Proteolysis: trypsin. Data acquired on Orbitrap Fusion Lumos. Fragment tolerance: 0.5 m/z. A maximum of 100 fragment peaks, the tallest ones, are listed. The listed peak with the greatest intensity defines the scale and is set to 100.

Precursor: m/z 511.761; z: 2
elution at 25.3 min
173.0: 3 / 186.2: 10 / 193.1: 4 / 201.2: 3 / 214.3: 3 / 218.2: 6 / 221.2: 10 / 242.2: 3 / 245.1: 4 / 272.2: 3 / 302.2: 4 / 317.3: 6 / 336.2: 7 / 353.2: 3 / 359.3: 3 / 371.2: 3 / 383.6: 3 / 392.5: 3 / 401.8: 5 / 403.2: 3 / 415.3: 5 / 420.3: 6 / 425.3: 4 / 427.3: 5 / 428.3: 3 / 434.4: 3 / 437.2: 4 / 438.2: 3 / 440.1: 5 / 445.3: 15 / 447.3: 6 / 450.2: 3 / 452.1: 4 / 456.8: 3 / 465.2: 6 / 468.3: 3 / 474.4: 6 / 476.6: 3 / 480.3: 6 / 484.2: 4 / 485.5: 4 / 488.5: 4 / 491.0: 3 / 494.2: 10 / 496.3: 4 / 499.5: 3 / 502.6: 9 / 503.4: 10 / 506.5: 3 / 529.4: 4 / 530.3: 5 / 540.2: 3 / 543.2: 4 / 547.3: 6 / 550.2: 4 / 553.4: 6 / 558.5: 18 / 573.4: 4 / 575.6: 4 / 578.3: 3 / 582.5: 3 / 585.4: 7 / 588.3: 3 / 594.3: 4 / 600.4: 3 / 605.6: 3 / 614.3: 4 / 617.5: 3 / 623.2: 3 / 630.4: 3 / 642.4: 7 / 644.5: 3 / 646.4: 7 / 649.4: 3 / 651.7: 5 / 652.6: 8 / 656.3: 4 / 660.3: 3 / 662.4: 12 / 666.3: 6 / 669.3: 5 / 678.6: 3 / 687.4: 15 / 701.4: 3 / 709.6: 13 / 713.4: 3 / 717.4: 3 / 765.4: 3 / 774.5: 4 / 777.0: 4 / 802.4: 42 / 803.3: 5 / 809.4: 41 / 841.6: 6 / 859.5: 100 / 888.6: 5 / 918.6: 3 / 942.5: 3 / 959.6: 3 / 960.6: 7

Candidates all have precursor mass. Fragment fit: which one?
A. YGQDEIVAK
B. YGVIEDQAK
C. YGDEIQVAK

C = YGDEIQVAK. Matched fragment ions of the b and y series: 6 for A, 5 for B and 12 for C.

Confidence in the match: 0.99
Peak labels:
y8: 859.5
y7: 802.4
y5: 558.5
y4: 445.3
y6: 687.4
b2: 221.2
p-H2O^2: 502.6
b3: 336.2
b4: 465.2
y3: 317.3
y2: 218.2
y7 iso1: 803.3
a2: 193.1
b5: 578.3
y2-NH3: 201.2